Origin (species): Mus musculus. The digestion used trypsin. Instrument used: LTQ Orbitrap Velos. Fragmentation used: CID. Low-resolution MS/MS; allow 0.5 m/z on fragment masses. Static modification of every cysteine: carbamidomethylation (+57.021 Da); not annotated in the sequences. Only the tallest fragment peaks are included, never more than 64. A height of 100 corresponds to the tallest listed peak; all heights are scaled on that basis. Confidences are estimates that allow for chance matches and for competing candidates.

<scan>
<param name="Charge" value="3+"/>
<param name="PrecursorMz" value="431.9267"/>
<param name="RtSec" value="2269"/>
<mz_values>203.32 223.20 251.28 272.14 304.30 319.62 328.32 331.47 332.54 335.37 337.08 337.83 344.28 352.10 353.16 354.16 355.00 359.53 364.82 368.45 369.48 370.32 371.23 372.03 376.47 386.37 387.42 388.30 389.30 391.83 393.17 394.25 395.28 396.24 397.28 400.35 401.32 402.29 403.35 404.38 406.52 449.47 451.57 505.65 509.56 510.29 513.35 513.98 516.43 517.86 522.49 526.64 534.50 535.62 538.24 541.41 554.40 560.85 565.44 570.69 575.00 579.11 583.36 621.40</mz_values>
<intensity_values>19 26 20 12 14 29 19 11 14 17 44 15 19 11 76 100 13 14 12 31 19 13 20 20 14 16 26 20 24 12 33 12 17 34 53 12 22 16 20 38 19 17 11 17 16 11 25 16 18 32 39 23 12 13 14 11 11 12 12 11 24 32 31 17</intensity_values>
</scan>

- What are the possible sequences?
  HLAAVEERKIK (strong, 95%)

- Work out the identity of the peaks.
  y_5^2	337.08
y_7^2	451.57
y_9^2	522.49
y_10^2	579.11
b_2	251.28
b_4	393.17
b_6	621.40
b_9^2	517.86
a_2	223.20
b_4 M+1	394.25

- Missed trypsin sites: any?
  n = 2; after R8 and K9.

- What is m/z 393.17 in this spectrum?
  That peak, m/z 393.17, is b_4: the first 4 residues (HLAA), charge 1+.

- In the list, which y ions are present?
  y5, y7, y9 and y10.